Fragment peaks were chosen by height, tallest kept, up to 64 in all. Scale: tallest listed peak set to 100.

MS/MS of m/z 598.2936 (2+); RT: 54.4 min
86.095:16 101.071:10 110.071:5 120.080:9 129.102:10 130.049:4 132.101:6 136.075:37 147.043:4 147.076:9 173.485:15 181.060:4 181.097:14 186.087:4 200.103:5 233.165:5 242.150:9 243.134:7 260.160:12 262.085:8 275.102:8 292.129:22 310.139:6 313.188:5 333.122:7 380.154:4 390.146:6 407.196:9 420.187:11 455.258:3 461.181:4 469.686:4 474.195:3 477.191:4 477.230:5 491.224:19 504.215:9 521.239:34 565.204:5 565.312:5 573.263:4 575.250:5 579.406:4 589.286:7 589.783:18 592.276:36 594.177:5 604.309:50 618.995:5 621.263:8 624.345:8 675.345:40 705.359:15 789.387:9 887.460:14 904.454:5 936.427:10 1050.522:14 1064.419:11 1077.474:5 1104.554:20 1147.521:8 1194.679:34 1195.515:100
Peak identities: y1 +L (132.101); y2 +Q (260.160); y3 +M(ox) (407.196); y4 +N (521.239); y5 +A (592.276); y6 +L (705.359); y8 +QA (904.454); b2 +YQ (292.129); b3 +Q (420.187); b4 +A (491.224); b5 +L (604.309); b6 +A (675.345); b7 +N (789.387); b8 +M(ox) (936.427); y2-H2O (242.150); y2-NH3 (243.134); y4-NH3 (504.215); y5-NH3 (575.250); b2-NH3 (275.102); b4-NH3 (474.195); precursor-H2O^2 (589.286); precursor-NH3^2 (589.783); int. AN (186.087); int. QA (200.103); int. NM(ox) (262.085); int. QAL (313.188); int. ANM(ox) (333.122); int. NM(ox)Q (390.146); int. ANM(ox)Q (461.181); imm(L/I) (86.095); imm(Q) (101.071); imm(Y) (136.075)
Call: YQQALANM(ox)QL
Match probability: 99%
Chemical formula: C51H82N14O17S
Theoretical neutral mass: 1194.5703 Da
Precursor mass error: +2.0 ppm
Share of listed intensity explained: 56%
From protein: Muscleblind-like protein 1 (MBNL1, Q9NR56)
Observed mass: 1194.573 Da
Order not shown by the fragments: Y1-Q2

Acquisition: The specimen is from Homo sapiens. Sample conditions: run type: fraction series; strain: SK-N-MC expressing HLA-A*02:01; material: cells; health: Ewing sarcoma; treatment: untreated; extract: HLA class I peptides (bb7.2 immunoprecipitation); fraction: 2. The workflow contained no protease digestion step. The instrument used was Orbitrap Fusion.